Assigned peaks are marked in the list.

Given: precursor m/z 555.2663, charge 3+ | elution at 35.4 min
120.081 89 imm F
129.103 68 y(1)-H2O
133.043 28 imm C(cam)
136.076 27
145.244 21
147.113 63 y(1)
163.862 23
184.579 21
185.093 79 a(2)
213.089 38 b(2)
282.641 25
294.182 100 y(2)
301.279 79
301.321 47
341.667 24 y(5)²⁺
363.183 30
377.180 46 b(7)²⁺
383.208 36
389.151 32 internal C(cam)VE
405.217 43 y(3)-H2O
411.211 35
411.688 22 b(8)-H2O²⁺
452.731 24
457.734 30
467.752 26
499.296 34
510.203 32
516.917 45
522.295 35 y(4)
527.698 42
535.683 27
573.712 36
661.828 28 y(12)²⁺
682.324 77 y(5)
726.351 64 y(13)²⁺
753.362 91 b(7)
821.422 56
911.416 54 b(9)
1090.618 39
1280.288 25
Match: DPERPGTSAAC(cam)VEFK
Confidence: 0.98
Modified residues: carbamidomethylation on C11
Chemical formula: C70H110N20O25S
Intensity explained: 56%
Bond coverage: 8 of 14
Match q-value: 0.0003
Taxon: Homo sapiens

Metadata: Sample organism: Homo sapiens. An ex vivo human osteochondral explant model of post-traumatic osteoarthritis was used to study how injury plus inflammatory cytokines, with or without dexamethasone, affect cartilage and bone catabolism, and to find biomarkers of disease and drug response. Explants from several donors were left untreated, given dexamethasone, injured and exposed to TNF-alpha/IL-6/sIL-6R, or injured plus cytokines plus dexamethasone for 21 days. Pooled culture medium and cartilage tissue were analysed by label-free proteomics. Conditions of this sample: material: articular cartilage; clinical group: normal (Collins grade 0-1); treatment: no treatment; time: 21 days culture; medium: low-glucose phenol red-free DMEM. The digesting enzyme was trypsin. Data were collected with HCD fragmentation on Q Exactive HF-X.